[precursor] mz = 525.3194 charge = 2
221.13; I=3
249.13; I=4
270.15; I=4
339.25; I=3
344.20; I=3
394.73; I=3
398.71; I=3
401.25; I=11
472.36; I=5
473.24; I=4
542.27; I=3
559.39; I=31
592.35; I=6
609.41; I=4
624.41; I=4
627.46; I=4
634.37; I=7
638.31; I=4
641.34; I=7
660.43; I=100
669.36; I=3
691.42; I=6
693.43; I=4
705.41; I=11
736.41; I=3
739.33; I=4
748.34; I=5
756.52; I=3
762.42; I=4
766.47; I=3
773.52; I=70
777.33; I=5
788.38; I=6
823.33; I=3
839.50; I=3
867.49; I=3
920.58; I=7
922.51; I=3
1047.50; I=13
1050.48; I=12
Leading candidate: EFLTSVLLK
How sure: very high, 99%
Molecular formula: C50H84N10O14
Mass error: +7.0 ppm
Share of listed intensity explained: 58%
Residues the ladder does not order: V6-K9
Annotated peaks: y4 472.36, y5 559.39, y6 660.43, y7 773.52, y8 920.58, b4-H2O 473.24, a2 249.13

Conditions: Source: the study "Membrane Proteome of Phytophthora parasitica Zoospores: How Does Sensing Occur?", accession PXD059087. Organism of origin: Phytophthora nicotianae. The digesting enzyme was trypsin. Spectra were acquired on timsTOF Pro.